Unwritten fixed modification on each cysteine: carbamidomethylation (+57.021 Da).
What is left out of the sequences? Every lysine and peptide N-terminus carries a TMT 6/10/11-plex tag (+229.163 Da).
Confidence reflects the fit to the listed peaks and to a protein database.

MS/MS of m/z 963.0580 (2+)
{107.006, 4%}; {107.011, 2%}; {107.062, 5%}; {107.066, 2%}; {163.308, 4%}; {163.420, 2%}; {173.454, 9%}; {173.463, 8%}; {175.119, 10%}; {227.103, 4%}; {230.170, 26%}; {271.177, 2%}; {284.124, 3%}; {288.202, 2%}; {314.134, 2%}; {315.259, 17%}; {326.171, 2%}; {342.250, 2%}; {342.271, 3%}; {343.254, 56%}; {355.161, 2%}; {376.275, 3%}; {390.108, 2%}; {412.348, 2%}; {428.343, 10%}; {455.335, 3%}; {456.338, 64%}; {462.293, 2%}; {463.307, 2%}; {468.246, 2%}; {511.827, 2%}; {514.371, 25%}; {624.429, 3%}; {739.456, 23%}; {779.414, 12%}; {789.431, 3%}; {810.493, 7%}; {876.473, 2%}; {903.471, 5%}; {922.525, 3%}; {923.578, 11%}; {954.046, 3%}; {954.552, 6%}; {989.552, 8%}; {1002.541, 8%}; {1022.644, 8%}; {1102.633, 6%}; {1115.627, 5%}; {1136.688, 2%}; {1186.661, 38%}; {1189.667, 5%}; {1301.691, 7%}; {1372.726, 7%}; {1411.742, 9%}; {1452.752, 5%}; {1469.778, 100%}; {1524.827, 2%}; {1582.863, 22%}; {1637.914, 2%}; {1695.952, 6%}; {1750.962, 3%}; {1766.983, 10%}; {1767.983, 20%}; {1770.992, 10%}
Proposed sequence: LLPADALVNCDLLLR
Reliability: 0.99
Other candidates: -
Error: -0.2 ppm | Explained intensity: 77% | Source protein: TBC1 domain family member 4 (TBC1D4, O60343) | Position in protein: 1268-1282 | Organism: Homo sapiens | Precursor neutral mass: 1924.101 Da
Assigned peaks:
{107.006, 4%} [n/a]; {107.011, 2%} [n/a]; {107.062, 5%} [n/a]; {107.066, 2%} [n/a]; {163.308, 4%} [n/a]; {163.420, 2%} [n/a]; {173.454, 9%} [n/a]; {173.463, 8%} [n/a]; {175.119, 10%} [y1]; {227.103, 4%} [n/a]; {230.170, 26%} [intact tag]; {271.177, 2%} [y2-NH3]; {284.124, 3%} [internal PAD]; {288.202, 2%} [y2]; {314.134, 2%} [n/a]; {315.259, 17%} [a1]; {326.171, 2%} [n/a]; {342.250, 2%} [n/a]; {342.271, 3%} [n/a]; {343.254, 56%} [b1]; {355.161, 2%} [internal PADA]; {376.275, 3%} [n/a]; {390.108, 2%} [internal NCD]; {412.348, 2%} [n/a]; {428.343, 10%} [a2]; {455.335, 3%} [n/a]; {456.338, 64%} [b2]; {462.293, 2%} [n/a]; {463.307, 2%} [n/a]; {468.246, 2%} [internal PADAL]; {511.827, 2%} [n/a]; {514.371, 25%} [y4]; {624.429, 3%} [b4]; {739.456, 23%} [b5]; {779.414, 12%} [n/a]; {789.431, 3%} [y6]; {810.493, 7%} [b6]; {876.473, 2%} [n/a]; {903.471, 5%} [y7]; {922.525, 3%} [n/a]; {923.578, 11%} [b7]; {954.046, 3%} [precursor-H2O²⁺]; {954.552, 6%} [precursor-NH3²⁺]; {989.552, 8%} [n/a]; {1002.541, 8%} [y8]; {1022.644, 8%} [b8]; {1102.633, 6%} [n/a]; {1115.627, 5%} [y9]; {1136.688, 2%} [b9]; {1186.661, 38%} [y10]; {1189.667, 5%} [n/a]; {1301.691, 7%} [y11]; {1372.726, 7%} [y12]; {1411.742, 9%} [b11]; {1452.752, 5%} [y13-NH3]; {1469.778, 100%} [y13]; {1524.827, 2%} [b12]; {1582.863, 22%} [y14]; {1637.914, 2%} [b13]; {1695.952, 6%} [n/a]; {1750.962, 3%} [n/a]; {1766.983, 10%} [n/a]; {1767.983, 20%} [n/a]; {1770.992, 10%} [n/a]

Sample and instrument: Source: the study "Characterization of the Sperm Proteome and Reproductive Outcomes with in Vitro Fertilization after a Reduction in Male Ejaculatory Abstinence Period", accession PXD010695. The sample was taken from Homo sapiens. Digestion enzyme: trypsin. Note that the data were acquired on Orbitrap Fusion with HCD fragmentation.